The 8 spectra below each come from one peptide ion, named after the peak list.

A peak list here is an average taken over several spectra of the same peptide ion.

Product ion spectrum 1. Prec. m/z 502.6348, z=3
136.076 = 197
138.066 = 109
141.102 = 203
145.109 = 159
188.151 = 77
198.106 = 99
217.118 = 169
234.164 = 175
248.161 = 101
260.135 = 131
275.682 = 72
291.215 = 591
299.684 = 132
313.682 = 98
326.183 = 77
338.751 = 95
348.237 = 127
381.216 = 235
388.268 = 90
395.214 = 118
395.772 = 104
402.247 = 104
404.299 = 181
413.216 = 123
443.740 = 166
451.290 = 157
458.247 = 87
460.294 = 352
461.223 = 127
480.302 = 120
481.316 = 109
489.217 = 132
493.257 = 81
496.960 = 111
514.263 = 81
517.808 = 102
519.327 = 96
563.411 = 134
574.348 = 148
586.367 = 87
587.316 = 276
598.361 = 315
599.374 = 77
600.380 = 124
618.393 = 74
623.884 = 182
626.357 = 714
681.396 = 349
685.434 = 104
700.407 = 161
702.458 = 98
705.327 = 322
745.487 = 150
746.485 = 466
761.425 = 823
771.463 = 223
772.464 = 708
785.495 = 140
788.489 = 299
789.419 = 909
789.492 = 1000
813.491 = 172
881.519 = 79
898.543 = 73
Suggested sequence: [iTRAQ4plex]-DVIDENIK[iTRAQ4plex]K[iTRAQ4plex] 0.99
PTMs: an iTRAQ 4-plex tag on the N-terminus, an iTRAQ 4-plex tag on K8 and an iTRAQ 4-plex tag on K9
Molecular formula: C58[13C]9H116N15[15N]3O20
Annotation:
136.076 = 197 (unknown)
138.066 = 109 (unknown)
141.102 = 203 (unknown)
145.109 = 159 (tag ion)
188.151 = 77 (unknown)
198.106 = 99 (unknown)
217.118 = 169 (unknown)
234.164 = 175 (unknown)
248.161 = 101 (unknown)
260.135 = 131 (b1)
275.682 = 72 (unknown)
291.215 = 591 (y1)
299.684 = 132 (unknown)
313.682 = 98 (unknown)
326.183 = 77 (unknown)
338.751 = 95 (y3 2+)
348.237 = 127 (unknown)
381.216 = 235 (unknown)
388.268 = 90 (unknown)
395.214 = 118 (unknown)
395.772 = 104 (y4 2+)
402.247 = 104 (unknown)
404.299 = 181 (unknown)
413.216 = 123 (unknown)
443.740 = 166 (unknown)
451.290 = 157 (y5-H2O 2+)
458.247 = 87 (unknown)
460.294 = 352 (y5 2+)
461.223 = 127 (unknown)
480.302 = 120 (unknown)
481.316 = 109 (unknown)
489.217 = 132 (unknown)
493.257 = 81 (unknown)
496.960 = 111 (parent-NH3 3+)
514.263 = 81 (unknown)
517.808 = 102 (y6 2+)
519.327 = 96 (unknown)
563.411 = 134 (y2)
574.348 = 148 (y7 2+)
586.367 = 87 (unknown)
587.316 = 276 (b4)
598.361 = 315 (unknown)
599.374 = 77 (unknown)
600.380 = 124 (unknown)
618.393 = 74 (unknown)
623.884 = 182 (y8 2+)
626.357 = 714 (unknown)
681.396 = 349 (unknown)
685.434 = 104 (unknown)
700.407 = 161 (unknown)
702.458 = 98 (unknown)
705.327 = 322 (unknown)
745.487 = 150 (unknown)
746.485 = 466 (unknown)
761.425 = 823 (unknown)
771.463 = 223 (unknown)
772.464 = 708 (unknown)
785.495 = 140 (unknown)
788.489 = 299 (unknown)
789.419 = 909 (unknown)
789.492 = 1000 (unknown)
813.491 = 172 (unknown)
881.519 = 79 (unknown)
898.543 = 73 (unknown)

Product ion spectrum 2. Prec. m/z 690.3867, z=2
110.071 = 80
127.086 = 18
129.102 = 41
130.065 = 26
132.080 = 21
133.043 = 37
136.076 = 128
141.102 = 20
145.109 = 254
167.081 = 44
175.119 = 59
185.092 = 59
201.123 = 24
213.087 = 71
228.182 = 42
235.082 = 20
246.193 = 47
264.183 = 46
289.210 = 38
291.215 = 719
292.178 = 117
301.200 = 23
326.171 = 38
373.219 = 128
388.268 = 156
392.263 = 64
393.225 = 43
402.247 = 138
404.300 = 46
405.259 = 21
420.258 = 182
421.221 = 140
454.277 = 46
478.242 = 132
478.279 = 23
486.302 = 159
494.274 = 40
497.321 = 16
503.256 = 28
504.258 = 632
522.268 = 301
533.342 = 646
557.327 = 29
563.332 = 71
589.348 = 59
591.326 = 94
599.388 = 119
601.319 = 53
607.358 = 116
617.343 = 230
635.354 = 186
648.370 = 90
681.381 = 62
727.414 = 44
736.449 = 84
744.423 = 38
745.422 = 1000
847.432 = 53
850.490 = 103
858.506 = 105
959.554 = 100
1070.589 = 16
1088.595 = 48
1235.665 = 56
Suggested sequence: [iTRAQ4plex]-FETLPDLEK[iTRAQ4plex] 0.99
PTMs: an iTRAQ 4-plex tag on the N-terminus and an iTRAQ 4-plex tag on K9
Molecular formula: C58[13C]6H102N12[15N]2O19
Annotation:
110.071 = 80 (unknown)
127.086 = 18 (unknown)
129.102 = 41 (unknown)
130.065 = 26 (unknown)
132.080 = 21 (unknown)
133.043 = 37 (unknown)
136.076 = 128 (unknown)
141.102 = 20 (unknown)
145.109 = 254 (tag ion)
167.081 = 44 (unknown)
175.119 = 59 (unknown)
185.092 = 59 (int. PD-CO)
201.123 = 24 (unknown)
213.087 = 71 (int. PD)
228.182 = 42 (unknown)
235.082 = 20 (unknown)
246.193 = 47 (unknown)
264.183 = 46 (a1)
289.210 = 38 (unknown)
291.215 = 719 (y1)
292.178 = 117 (b1)
301.200 = 23 (unknown)
326.171 = 38 (int. LPD)
373.219 = 128 (y5 2+)
388.268 = 156 (unknown)
392.263 = 64 (unknown)
393.225 = 43 (a2)
402.247 = 138 (y2-H2O)
404.300 = 46 (unknown)
405.259 = 21 (unknown)
420.258 = 182 (y2)
421.221 = 140 (b2)
454.277 = 46 (unknown)
478.242 = 132 (unknown)
478.279 = 23 (unknown)
486.302 = 159 (unknown)
494.274 = 40 (a3)
497.321 = 16 (unknown)
503.256 = 28 (unknown)
504.258 = 632 (b3-H2O)
522.268 = 301 (b3)
533.342 = 646 (y3)
557.327 = 29 (unknown)
563.332 = 71 (unknown)
589.348 = 59 (unknown)
591.326 = 94 (unknown)
599.388 = 119 (unknown)
601.319 = 53 (unknown)
607.358 = 116 (a4)
617.343 = 230 (b4-H2O)
635.354 = 186 (b4)
648.370 = 90 (y4)
681.381 = 62 (parent-H2O 2+)
727.414 = 44 (y5-H2O)
736.449 = 84 (unknown)
744.423 = 38 (unknown)
745.422 = 1000 (y5)
847.432 = 53 (b6)
850.490 = 103 (unknown)
858.506 = 105 (y6)
959.554 = 100 (y7)
1070.589 = 16 (y8-H2O)
1088.595 = 48 (y8)
1235.665 = 56 (unknown)

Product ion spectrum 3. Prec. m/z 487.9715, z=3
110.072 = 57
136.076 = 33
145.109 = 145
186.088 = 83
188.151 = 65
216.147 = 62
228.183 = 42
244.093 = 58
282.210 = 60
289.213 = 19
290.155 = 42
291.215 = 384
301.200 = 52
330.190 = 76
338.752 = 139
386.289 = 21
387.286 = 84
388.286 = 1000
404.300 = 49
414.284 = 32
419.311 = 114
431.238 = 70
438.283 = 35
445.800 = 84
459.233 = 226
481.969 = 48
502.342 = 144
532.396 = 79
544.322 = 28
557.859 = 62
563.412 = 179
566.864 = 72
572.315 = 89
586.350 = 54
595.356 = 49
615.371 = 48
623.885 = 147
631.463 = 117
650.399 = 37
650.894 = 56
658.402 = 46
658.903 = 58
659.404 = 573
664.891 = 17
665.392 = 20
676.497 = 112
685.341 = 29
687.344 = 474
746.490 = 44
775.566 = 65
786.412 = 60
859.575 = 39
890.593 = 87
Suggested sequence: [iTRAQ4plex]-ANELDVLK[iTRAQ4plex]K[iTRAQ4plex] 0.99
PTMs: an iTRAQ 4-plex tag on the N-terminus, an iTRAQ 4-plex tag on K8 and an iTRAQ 4-plex tag on K9
Molecular formula: C57[13C]9H116N15[15N]3O18
Annotation:
110.072 = 57 (unknown)
136.076 = 33 (unknown)
145.109 = 145 (tag ion)
186.088 = 83 (unknown)
188.151 = 65 (a1)
216.147 = 62 (b1)
228.183 = 42 (unknown)
244.093 = 58 (int. NE)
282.210 = 60 (y2 2+)
289.213 = 19 (unknown)
290.155 = 42 (unknown)
291.215 = 384 (y1)
301.200 = 52 (unknown)
330.190 = 76 (b2)
338.752 = 139 (y3 2+)
386.289 = 21 (int. LK[iTRAQ4plex])
387.286 = 84 (unknown)
388.286 = 1000 (y4 2+)
404.300 = 49 (unknown)
414.284 = 32 (unknown)
419.311 = 114 (unknown)
431.238 = 70 (a3)
438.283 = 35 (unknown)
445.800 = 84 (y5 2+)
459.233 = 226 (b3)
481.969 = 48 (parent-H2O 3+)
502.342 = 144 (y6 2+)
532.396 = 79 (unknown)
544.322 = 28 (a4)
557.859 = 62 (y7-H2O 2+)
563.412 = 179 (y2)
566.864 = 72 (y7 2+)
572.315 = 89 (b4)
586.350 = 54 (b8 2+)
595.356 = 49 (unknown)
615.371 = 48 (y8-NH3 2+)
623.885 = 147 (y8 2+)
631.463 = 117 (unknown)
650.399 = 37 (unknown)
650.894 = 56 (unknown)
658.402 = 46 (unknown)
658.903 = 58 (unknown)
659.404 = 573 (unknown)
664.891 = 17 (unknown)
665.392 = 20 (unknown)
676.497 = 112 (y3)
685.341 = 29 (unknown)
687.344 = 474 (b5)
746.490 = 44 (unknown)
775.566 = 65 (y4)
786.412 = 60 (b6)
859.575 = 39 (unknown)
890.593 = 87 (y5)

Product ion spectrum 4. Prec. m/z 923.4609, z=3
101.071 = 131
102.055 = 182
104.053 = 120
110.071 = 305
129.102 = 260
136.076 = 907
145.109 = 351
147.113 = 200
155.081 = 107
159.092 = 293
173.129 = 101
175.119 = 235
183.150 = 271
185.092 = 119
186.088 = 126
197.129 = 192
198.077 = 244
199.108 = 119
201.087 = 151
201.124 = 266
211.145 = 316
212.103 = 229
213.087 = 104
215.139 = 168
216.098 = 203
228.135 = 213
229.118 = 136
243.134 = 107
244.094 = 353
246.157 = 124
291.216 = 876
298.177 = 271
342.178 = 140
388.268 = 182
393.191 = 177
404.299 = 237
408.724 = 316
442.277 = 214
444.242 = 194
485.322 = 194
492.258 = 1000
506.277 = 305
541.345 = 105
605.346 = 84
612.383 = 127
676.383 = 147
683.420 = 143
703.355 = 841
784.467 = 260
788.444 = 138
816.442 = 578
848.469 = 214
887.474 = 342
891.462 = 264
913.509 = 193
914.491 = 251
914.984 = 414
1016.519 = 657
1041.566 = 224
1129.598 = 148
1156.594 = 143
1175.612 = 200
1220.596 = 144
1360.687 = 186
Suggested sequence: [iTRAQ4plex]-FAEPNIAEISQGFDQETAAVIM[Oxidation]AR 0.99
PTMs: an iTRAQ 4-plex tag on the N-terminus and oxidation on M22
Molecular formula: C118[13C]3H190N31[15N]O40S
Annotation:
101.071 = 131 (imm Q)
102.055 = 182 (imm E)
104.053 = 120 (imm M)
110.071 = 305 (unknown)
129.102 = 260 (unknown)
136.076 = 907 (unknown)
145.109 = 351 (tag ion)
147.113 = 200 (unknown)
155.081 = 107 (unknown)
159.092 = 293 (unknown)
173.129 = 101 (unknown)
175.119 = 235 (y1)
183.150 = 271 (unknown)
185.092 = 119 (unknown)
186.088 = 126 (unknown)
197.129 = 192 (unknown)
198.077 = 244 (unknown)
199.108 = 119 (unknown)
201.087 = 151 (unknown)
201.124 = 266 (unknown)
211.145 = 316 (unknown)
212.103 = 229 (unknown)
213.087 = 104 (unknown)
215.139 = 168 (unknown)
216.098 = 203 (unknown)
228.135 = 213 (unknown)
229.118 = 136 (unknown)
243.134 = 107 (unknown)
244.094 = 353 (unknown)
246.157 = 124 (y2)
291.216 = 876 (unknown)
298.177 = 271 (unknown)
342.178 = 140 (unknown)
388.268 = 182 (unknown)
393.191 = 177 (y3)
404.299 = 237 (unknown)
408.724 = 316 (unknown)
442.277 = 214 (y4-CH4SO)
444.242 = 194 (unknown)
485.322 = 194 (unknown)
492.258 = 1000 (b3)
506.277 = 305 (y4)
541.345 = 105 (y5-CH4SO)
605.346 = 84 (y5)
612.383 = 127 (y6-CH4SO)
676.383 = 147 (y6)
683.420 = 143 (y7-CH4SO)
703.355 = 841 (b5)
784.467 = 260 (y8-CH4SO)
788.444 = 138 (a6)
816.442 = 578 (b6)
848.469 = 214 (y8)
887.474 = 342 (b7)
891.462 = 264 (unknown)
913.509 = 193 (y9-CH4SO)
914.491 = 251 (unknown)
914.984 = 414 (unknown)
1016.519 = 657 (b8)
1041.566 = 224 (y10-CH4SO)
1129.598 = 148 (b9)
1156.594 = 143 (y11-CH4SO)
1175.612 = 200 (unknown)
1220.596 = 144 (y11)
1360.687 = 186 (y13-CH4SO)

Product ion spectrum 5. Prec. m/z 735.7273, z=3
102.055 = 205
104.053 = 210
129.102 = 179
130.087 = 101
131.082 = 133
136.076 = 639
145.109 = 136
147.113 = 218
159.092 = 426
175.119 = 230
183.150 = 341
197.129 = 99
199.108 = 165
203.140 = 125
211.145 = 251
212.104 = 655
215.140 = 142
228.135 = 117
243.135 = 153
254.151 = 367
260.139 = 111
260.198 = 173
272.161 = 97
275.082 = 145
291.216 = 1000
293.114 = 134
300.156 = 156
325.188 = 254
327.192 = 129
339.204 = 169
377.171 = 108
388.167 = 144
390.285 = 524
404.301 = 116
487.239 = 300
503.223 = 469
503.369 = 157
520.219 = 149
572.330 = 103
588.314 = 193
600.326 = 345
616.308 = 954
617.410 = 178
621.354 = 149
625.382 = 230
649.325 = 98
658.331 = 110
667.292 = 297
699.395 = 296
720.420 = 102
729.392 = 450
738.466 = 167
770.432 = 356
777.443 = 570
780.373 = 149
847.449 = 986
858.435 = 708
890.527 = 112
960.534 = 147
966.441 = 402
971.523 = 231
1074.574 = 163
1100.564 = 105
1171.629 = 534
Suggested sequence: [iTRAQ4plex]-DENIIELENTIC[Carbamidomethyl]NLVK[iTRAQ4plex] 0.99
PTMs: an iTRAQ 4-plex tag on the N-terminus, carbamidomethylation on C12 and an iTRAQ 4-plex tag on K16
Molecular formula: C89[13C]6H161N23[15N]2O32S
Annotation:
102.055 = 205 (imm E)
104.053 = 210 (unknown)
129.102 = 179 (unknown)
130.087 = 101 (unknown)
131.082 = 133 (unknown)
136.076 = 639 (unknown)
145.109 = 136 (tag ion)
147.113 = 218 (unknown)
159.092 = 426 (unknown)
175.119 = 230 (unknown)
183.150 = 341 (unknown)
197.129 = 99 (unknown)
199.108 = 165 (unknown)
203.140 = 125 (unknown)
211.145 = 251 (unknown)
212.104 = 655 (unknown)
215.140 = 142 (unknown)
228.135 = 117 (unknown)
243.135 = 153 (unknown)
254.151 = 367 (unknown)
260.139 = 111 (b1)
260.198 = 173 (unknown)
272.161 = 97 (unknown)
275.082 = 145 (unknown)
291.216 = 1000 (y1)
293.114 = 134 (unknown)
300.156 = 156 (unknown)
325.188 = 254 (unknown)
327.192 = 129 (unknown)
339.204 = 169 (unknown)
377.171 = 108 (unknown)
388.167 = 144 (int. IC[Carbamidomethyl]N)
390.285 = 524 (y2)
404.301 = 116 (unknown)
487.239 = 300 (int. C[Carbamidomethyl]NLV)
503.223 = 469 (b3)
503.369 = 157 (y3)
520.219 = 149 (unknown)
572.330 = 103 (unknown)
588.314 = 193 (a4)
600.326 = 345 (unknown)
616.308 = 954 (b4)
617.410 = 178 (y4)
621.354 = 149 (unknown)
625.382 = 230 (unknown)
649.325 = 98 (unknown)
658.331 = 110 (unknown)
667.292 = 297 (unknown)
699.395 = 296 (unknown)
720.420 = 102 (unknown)
729.392 = 450 (b5)
738.466 = 167 (unknown)
770.432 = 356 (unknown)
777.443 = 570 (y5)
780.373 = 149 (unknown)
847.449 = 986 (unknown)
858.435 = 708 (b6)
890.527 = 112 (y6)
960.534 = 147 (unknown)
966.441 = 402 (unknown)
971.523 = 231 (b7)
1074.574 = 163 (unknown)
1100.564 = 105 (b8)
1171.629 = 534 (unknown)

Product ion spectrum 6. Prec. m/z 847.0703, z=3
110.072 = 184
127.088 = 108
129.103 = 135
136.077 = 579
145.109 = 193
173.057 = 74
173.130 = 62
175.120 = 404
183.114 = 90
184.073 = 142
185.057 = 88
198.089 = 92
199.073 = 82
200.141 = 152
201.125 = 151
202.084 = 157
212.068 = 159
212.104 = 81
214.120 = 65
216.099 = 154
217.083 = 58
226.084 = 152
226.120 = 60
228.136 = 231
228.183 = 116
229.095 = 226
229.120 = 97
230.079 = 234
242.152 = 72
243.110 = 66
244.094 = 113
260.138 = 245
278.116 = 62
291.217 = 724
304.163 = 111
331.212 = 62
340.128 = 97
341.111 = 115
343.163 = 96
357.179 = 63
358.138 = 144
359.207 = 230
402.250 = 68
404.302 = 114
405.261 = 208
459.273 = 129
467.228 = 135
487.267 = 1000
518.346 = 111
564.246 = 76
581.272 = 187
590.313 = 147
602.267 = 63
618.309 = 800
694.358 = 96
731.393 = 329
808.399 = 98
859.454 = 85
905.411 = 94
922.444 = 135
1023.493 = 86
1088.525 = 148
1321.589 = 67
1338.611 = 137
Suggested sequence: [iTRAQ4plex]-DVQMIQNDISNNTNNLNYER 0.99
PTMs: an iTRAQ 4-plex tag on the N-terminus
Molecular formula: C101[13C]3H167N32[15N]O39S
Annotation:
110.072 = 184 (unknown)
127.088 = 108 (unknown)
129.103 = 135 (unknown)
136.077 = 579 (imm Y)
145.109 = 193 (tag ion)
173.057 = 74 (unknown)
173.130 = 62 (int. IS-CO)
175.120 = 404 (y1)
183.114 = 90 (int. IS-H2O)
184.073 = 142 (int. SN-H2O)
185.057 = 88 (unknown)
198.089 = 92 (int. NT-H2O)
199.073 = 82 (unknown)
200.141 = 152 (int. VQ-CO)
201.125 = 151 (int. IS)
202.084 = 157 (int. SN)
212.068 = 159 (unknown)
212.104 = 81 (unknown)
214.120 = 65 (unknown)
216.099 = 154 (int. NT)
217.083 = 58 (unknown)
226.084 = 152 (unknown)
226.120 = 60 (unknown)
228.136 = 231 (int. VQ)
228.183 = 116 (unknown)
229.095 = 226 (int. NN)
229.120 = 97 (int. DI)
230.079 = 234 (int. ND)
242.152 = 72 (int. IQ)
243.110 = 66 (int. QN)
244.094 = 113 (unknown)
260.138 = 245 (b1)
278.116 = 62 (int. NY)
291.217 = 724 (unknown)
304.163 = 111 (y2)
331.212 = 62 (a2)
340.128 = 97 (unknown)
341.111 = 115 (unknown)
343.163 = 96 (int. NDI)
357.179 = 63 (unknown)
358.138 = 144 (int. QND)
359.207 = 230 (b2)
402.250 = 68 (unknown)
404.302 = 114 (unknown)
405.261 = 208 (unknown)
459.273 = 129 (a3)
467.228 = 135 (y3)
487.267 = 1000 (b3)
518.346 = 111 (unknown)
564.246 = 76 (y4-NH3)
581.272 = 187 (y4)
590.313 = 147 (a4)
602.267 = 63 (unknown)
618.309 = 800 (b4)
694.358 = 96 (y5)
731.393 = 329 (b5)
808.399 = 98 (y6)
859.454 = 85 (b6)
905.411 = 94 (y7-NH3)
922.444 = 135 (y7)
1023.493 = 86 (y8)
1088.525 = 148 (b8)
1321.589 = 67 (y11-NH3)
1338.611 = 137 (y11)

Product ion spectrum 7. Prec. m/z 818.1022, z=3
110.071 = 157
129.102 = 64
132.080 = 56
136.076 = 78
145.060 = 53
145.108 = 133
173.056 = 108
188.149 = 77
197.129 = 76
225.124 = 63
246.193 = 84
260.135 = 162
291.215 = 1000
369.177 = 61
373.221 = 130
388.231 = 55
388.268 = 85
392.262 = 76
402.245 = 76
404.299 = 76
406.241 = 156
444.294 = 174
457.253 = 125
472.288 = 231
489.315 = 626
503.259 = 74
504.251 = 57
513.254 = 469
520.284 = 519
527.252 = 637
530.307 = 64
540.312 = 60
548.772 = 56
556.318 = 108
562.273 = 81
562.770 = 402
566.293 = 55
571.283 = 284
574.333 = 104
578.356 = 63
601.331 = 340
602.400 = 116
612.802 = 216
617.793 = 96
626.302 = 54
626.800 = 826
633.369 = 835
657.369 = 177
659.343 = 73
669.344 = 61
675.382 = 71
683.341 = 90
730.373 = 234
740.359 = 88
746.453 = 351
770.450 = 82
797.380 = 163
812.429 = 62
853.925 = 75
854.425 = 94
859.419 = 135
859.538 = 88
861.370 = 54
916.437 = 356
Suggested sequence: [iTRAQ4plex]-DLVEEEGHAQINNLIINDK[iTRAQ4plex] 0.99
PTMs: an iTRAQ 4-plex tag on the N-terminus and an iTRAQ 4-plex tag on K19
Molecular formula: C100[13C]6H174N28[15N]2O36
Annotation:
110.071 = 157 (imm H)
129.102 = 64 (unknown)
132.080 = 56 (unknown)
136.076 = 78 (unknown)
145.060 = 53 (unknown)
145.108 = 133 (tag ion)
173.056 = 108 (unknown)
188.149 = 77 (unknown)
197.129 = 76 (unknown)
225.124 = 63 (unknown)
246.193 = 84 (unknown)
260.135 = 162 (b1)
291.215 = 1000 (y1)
369.177 = 61 (unknown)
373.221 = 130 (b2)
388.231 = 55 (y2-H2O)
388.268 = 85 (unknown)
392.262 = 76 (unknown)
402.245 = 76 (unknown)
404.299 = 76 (unknown)
406.241 = 156 (y2)
444.294 = 174 (a3)
457.253 = 125 (unknown)
472.288 = 231 (b3)
489.315 = 626 (unknown)
503.259 = 74 (y3-NH3)
504.251 = 57 (unknown)
513.254 = 469 (unknown)
520.284 = 519 (y3)
527.252 = 637 (b8 2+)
530.307 = 64 (unknown)
540.312 = 60 (unknown)
548.772 = 56 (unknown)
556.318 = 108 (unknown)
562.273 = 81 (unknown)
562.770 = 402 (b9 2+)
566.293 = 55 (unknown)
571.283 = 284 (unknown)
574.333 = 104 (unknown)
578.356 = 63 (unknown)
601.331 = 340 (b4)
602.400 = 116 (unknown)
612.802 = 216 (unknown)
617.793 = 96 (b10-H2O 2+)
626.302 = 54 (unknown)
626.800 = 826 (b10 2+)
633.369 = 835 (y4)
657.369 = 177 (unknown)
659.343 = 73 (unknown)
669.344 = 61 (unknown)
675.382 = 71 (unknown)
683.341 = 90 (b11 2+)
730.373 = 234 (b5)
740.359 = 88 (b12 2+)
746.453 = 351 (y5)
770.450 = 82 (unknown)
797.380 = 163 (b13 2+)
812.429 = 62 (parent-NH3 3+)
853.925 = 75 (b14 2+)
854.425 = 94 (b14 2+ iso1)
859.419 = 135 (b6)
859.538 = 88 (y6)
861.370 = 54 (unknown)
916.437 = 356 (b7)

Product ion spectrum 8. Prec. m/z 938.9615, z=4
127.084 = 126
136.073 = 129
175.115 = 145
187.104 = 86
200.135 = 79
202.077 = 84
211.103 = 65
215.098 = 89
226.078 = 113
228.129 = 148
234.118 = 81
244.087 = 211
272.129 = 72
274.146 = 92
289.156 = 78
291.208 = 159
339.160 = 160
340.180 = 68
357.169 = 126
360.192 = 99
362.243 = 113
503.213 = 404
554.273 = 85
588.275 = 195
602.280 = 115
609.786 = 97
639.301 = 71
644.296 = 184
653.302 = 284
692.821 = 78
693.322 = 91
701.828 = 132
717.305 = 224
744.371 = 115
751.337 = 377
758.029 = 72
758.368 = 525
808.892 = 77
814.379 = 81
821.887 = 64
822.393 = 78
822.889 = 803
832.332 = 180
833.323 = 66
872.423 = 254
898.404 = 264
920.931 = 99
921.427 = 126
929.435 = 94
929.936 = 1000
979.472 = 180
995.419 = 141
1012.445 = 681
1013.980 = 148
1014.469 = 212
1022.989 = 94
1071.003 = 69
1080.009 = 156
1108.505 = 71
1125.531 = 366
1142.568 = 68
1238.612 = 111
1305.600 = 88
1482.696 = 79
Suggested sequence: [iTRAQ4plex]-ENDVDDK[iTRAQ4plex]NSPIEVDVSNINELINFYNNANR 0.99
PTMs: an iTRAQ 4-plex tag on the N-terminus and an iTRAQ 4-plex tag on K7
Molecular formula: C154[13C]6H250N44[15N]2O58
Annotation:
127.084 = 126 (unknown)
136.073 = 129 (imm Y)
175.115 = 145 (y1)
187.104 = 86 (int. VS)
200.135 = 79 (int. NI-CO)
202.077 = 84 (int. NS)
211.103 = 65 (unknown)
215.098 = 89 (int. DV)
226.078 = 113 (int. NE-H2O)
228.129 = 148 (int. NI)
234.118 = 81 (unknown)
244.087 = 211 (int. NE)
272.129 = 72 (y2-NH3)
274.146 = 92 (b1)
289.156 = 78 (y2)
291.208 = 159 (unknown)
339.160 = 160 (int. INE-H2O)
340.180 = 68 (int. PIE)
357.169 = 126 (int. INE)
360.192 = 99 (y3)
362.243 = 113 (unknown)
503.213 = 404 (b3)
554.273 = 85 (int. PIEVD)
588.275 = 195 (y5)
602.280 = 115 (b4)
609.786 = 97 (b8 2+)
639.301 = 71 (unknown)
644.296 = 184 (b9-H2O 2+)
653.302 = 284 (b9 2+)
692.821 = 78 (b10-H2O 2+)
693.322 = 91 (b10-NH3 2+)
701.828 = 132 (b10 2+)
717.305 = 224 (b5)
744.371 = 115 (unknown)
751.337 = 377 (y6)
758.029 = 72 (unknown)
758.368 = 525 (b11 2+)
808.892 = 77 (unknown)
814.379 = 81 (b12-NH3 2+)
821.887 = 64 (unknown)
822.393 = 78 (unknown)
822.889 = 803 (b12 2+)
832.332 = 180 (b6)
833.323 = 66 (b6 iso1)
872.423 = 254 (b13 2+)
898.404 = 264 (y7)
920.931 = 99 (b14-H2O 2+)
921.427 = 126 (b14-NH3 2+)
929.435 = 94 (unknown)
929.936 = 1000 (b14 2+)
979.472 = 180 (b15 2+)
995.419 = 141 (y8-NH3)
1012.445 = 681 (y8)
1013.980 = 148 (b16-H2O 2+)
1014.469 = 212 (b16-NH3 2+)
1022.989 = 94 (b16 2+)
1071.003 = 69 (b17-H2O 2+)
1080.009 = 156 (b17 2+)
1108.505 = 71 (y9-NH3)
1125.531 = 366 (y9)
1142.568 = 68 (unknown)
1238.612 = 111 (y10)
1305.600 = 88 (b9)
1482.696 = 79 (unknown)

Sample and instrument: Derived from Plasmodium falciparum. Ions fragmented via HCD.